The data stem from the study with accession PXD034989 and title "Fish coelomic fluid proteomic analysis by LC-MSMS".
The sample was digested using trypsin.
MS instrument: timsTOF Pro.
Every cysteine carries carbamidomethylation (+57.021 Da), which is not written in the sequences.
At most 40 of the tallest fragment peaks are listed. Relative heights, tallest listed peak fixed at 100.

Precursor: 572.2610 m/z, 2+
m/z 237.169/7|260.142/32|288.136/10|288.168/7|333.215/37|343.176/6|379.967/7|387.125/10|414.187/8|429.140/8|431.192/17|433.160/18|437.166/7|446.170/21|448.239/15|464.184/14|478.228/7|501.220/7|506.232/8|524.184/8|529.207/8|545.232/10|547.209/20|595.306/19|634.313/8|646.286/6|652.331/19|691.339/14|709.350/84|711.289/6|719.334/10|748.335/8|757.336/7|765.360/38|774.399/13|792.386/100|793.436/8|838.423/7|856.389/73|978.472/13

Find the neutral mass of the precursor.
Applying (m/z − 1.00728) × 2 yields 1142.507 Da.

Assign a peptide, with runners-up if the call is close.
TWM[Oxidation]GGFDSVK
Assignment confidence: 0.99
Next best: none found

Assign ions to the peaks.
mz,ion
260.142,a2+
288.136,b2+
333.215,y3+
448.239,y4+
595.306,y5+
634.313,y6-H2O+
652.331,y6+
691.339,y7-H2O+
709.350,y7+
792.386,y8-CH4SO+
856.389,y8+
978.472,y9-CH4SO+

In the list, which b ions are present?
b2.

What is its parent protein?
Galactose-specific lectin nattectin-like (LOC116046602, A0A8C9ZGG0, Sander lucioperca), residues 103 to 112.

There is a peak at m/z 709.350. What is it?
The signal at m/z 709.350 is annotated y7+: the last 7 residues (GGFDSVK), charge 1+.

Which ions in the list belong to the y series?
y3, y4, y5, y6, y7 and y8.